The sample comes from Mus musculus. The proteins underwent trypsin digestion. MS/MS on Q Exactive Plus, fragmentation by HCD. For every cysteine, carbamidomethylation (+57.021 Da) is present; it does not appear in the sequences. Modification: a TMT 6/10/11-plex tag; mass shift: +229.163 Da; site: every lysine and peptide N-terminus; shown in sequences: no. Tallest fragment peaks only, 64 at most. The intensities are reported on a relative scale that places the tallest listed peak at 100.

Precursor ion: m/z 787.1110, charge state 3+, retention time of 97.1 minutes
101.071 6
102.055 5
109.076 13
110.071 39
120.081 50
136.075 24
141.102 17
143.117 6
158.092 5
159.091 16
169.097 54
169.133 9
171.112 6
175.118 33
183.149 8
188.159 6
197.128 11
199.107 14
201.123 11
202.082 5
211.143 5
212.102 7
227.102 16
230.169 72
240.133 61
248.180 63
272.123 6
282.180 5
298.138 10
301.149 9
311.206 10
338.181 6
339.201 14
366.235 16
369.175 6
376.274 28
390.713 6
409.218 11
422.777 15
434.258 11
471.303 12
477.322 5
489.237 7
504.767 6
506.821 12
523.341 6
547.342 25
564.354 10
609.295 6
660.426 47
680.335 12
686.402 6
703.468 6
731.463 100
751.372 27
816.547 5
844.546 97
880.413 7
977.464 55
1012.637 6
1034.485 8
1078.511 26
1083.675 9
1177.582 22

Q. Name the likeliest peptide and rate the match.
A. GFLLALPAAVVTPEAAAEAYR - 99%

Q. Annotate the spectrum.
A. {"102.055": "imm E", "120.081": "imm F", "136.075": "imm Y", "141.102": "int(PA-CO)", "143.117": "int(AV-CO)", "158.092": "y1-NH3", "169.097": "int(PA)", "171.112": "int(AV)", "175.118": "y1", "183.149": "int(LP-CO)", "199.107": "int(TP)", "201.123": "int(VT)", "211.143": "int(LP)", "227.102": "int(PE)", "230.169": "intact tag", "240.133": "int(PAA)", "272.123": "int(EAA)", "282.180": "int(ALP)", "298.138": "int(PEA)", "338.181": "y2", "339.201": "int(PAAV)", "369.175": "int(PEAA)", "409.218": "y3", "434.258": "b2", "489.237": "y9++", "547.342": "b3", "609.295": "y5", "660.426": "b4", "680.335": "y6", "703.468": "a5", "731.463": "b5", "751.372": "y7", "816.547": "a6", "844.546": "b6", "880.413": "y8", "977.464": "y9", "1012.637": "b8", "1078.511": "y10", "1083.675": "b9", "1177.582": "y11"}